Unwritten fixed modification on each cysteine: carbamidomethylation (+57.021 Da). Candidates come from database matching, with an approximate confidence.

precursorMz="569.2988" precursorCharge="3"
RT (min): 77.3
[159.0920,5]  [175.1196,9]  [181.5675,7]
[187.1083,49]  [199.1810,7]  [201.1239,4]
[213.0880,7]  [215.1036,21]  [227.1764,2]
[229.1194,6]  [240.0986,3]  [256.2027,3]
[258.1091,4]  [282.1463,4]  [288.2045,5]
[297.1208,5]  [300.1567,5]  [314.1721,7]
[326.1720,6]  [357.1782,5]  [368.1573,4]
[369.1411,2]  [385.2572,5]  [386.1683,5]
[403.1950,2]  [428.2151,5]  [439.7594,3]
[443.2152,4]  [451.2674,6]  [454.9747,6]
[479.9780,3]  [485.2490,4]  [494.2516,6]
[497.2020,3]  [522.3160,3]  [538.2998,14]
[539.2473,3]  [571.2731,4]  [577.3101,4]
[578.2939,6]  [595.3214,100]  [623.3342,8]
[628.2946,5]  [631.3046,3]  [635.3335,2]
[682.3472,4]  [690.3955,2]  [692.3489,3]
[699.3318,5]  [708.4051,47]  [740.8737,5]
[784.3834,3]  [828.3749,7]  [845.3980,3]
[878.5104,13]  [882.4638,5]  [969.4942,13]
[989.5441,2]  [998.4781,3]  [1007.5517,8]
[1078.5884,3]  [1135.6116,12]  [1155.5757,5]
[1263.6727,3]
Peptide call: DVVEQGAEK(+42.01)LGSYLR
Confidence in the match: 0.99
Mods: acetylation on K9; Elemental formula: C74H120N20O26; Precursor mass error: +3.7 ppm; Matched intensity: 75%; Cleavages seen: 13 of 14; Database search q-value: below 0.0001; Residues whose order the peaks leave open: D1-V2
Peak annotations: y1 175.1196, a2 187.1083, internal VE-CO 201.1239, b2 215.1036, internal VE 229.1194, internal EQ-H2O 240.0986, internal EQ 258.1091, internal EK(+42.01)-H2O 282.1463, y2 288.2045, internal EK(+42.01) 300.1567, b3 314.1721, internal VEQ 357.1782, internal EQGA 386.1683, internal GAEK(+42.01) 428.2151, y7++ 439.7594, b4 443.2152, y3 451.2674, y4 538.2998, b5 571.2731, y5-H2O 577.3101, y5-NH3 578.2939, y5 595.3214, y11-H2O++ 623.3342, b6 628.2946, y6-H2O 690.3955, b7 699.3318, y6 708.4051, b8 828.3749, y7 878.5104, y8-H2O 989.5441, b9 998.4781, y8 1007.5517, y9 1078.5884, y10 1135.6116, y11 1263.6727

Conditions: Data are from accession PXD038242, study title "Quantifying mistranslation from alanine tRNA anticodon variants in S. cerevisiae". Sample organism: Saccharomyces cerevisiae. The sample: material: cells; medium: medium lacking leucine and uracil. Protein digestion was performed with trypsin. The instrument was Orbitrap Eclipse, and the fragmentation method was HCD.